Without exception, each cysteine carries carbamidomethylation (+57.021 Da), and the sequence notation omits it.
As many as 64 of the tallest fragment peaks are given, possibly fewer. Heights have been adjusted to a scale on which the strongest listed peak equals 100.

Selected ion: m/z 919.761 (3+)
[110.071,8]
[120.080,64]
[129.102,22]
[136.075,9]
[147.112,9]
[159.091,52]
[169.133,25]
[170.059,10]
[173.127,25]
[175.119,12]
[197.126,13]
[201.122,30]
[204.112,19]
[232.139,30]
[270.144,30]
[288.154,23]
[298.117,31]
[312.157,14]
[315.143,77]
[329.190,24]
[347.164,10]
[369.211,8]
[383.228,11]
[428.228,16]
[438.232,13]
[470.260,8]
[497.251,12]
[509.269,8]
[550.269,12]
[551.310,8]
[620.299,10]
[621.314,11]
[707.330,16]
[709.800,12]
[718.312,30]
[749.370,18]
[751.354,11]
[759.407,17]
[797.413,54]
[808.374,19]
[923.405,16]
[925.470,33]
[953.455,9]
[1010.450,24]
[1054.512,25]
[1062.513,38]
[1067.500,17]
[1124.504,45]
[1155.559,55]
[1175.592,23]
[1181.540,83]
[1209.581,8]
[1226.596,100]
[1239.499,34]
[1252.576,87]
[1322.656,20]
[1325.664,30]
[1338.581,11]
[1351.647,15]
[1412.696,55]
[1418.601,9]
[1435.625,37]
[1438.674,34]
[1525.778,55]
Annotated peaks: y1 +R 175.12 | y2 +G 232.14 | y3 +D 347.16 | y6 +SSV 620.30 | y7 +S 707.33 | y8 +T 808.37 | y9 +D 923.41 | y10 +S 1010.45 | y12 +DN 1239.50 | y13 +V 1338.58 | y14 +P 1435.63 | y14(2+) 718.31 | b7 759.41 | b10 +STD 1062.51 | b11 +I 1175.59 | b12 +F 1322.66 | y4-18 428.23 | y14-17 1418.60 | y14-17(2+) 709.80 | b3-17 312.16 | imm. F 120.08
Rank 1: KAELM(ox)GISTDIFPVDNSDTSSSVDGR
Certainty: 0.99
Could also be: nothing close
Chemical formula: C114H185N31O46S | Theoretical neutral mass: 2756.2811 Da | Matched intensity: 27% | Cleavages seen: 14 of 25 | Protein: PHD finger protein 14 (PHF14, O94880) | Location: 582-607 | Taxon: Homo sapiens | Observed mass: 2756.261 Da | Residues whose order the peaks leave open: K1-I7, S8-D10, D15-N16, S21-V23
Looks chimeric with: WQLSVATEQPELEGPR/2 at m/z 920.47, with b2 315.14 | y3 329.19 | y7 797.41 | y8 925.47 | y9 1054.51 | y10 1155.56 | y11 1226.60 | y12 1325.66 | y13 1412.70 | y14 1525.78

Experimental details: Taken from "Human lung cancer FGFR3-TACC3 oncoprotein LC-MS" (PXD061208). The sample was sourced from Homo sapiens. RIPA lysis, anti-FLAG M2 bead immunoprecipitation, FASP trypsin digestion; nanoLC (C18, 60 min gradient) on Orbitrap Exploris 480 with FAIMS (-40/-60 V), DDA HCD, label-free. enzyme=trypsin. The mass spectrometer used was Orbitrap Exploris 480, with HCD as the fragmentation method.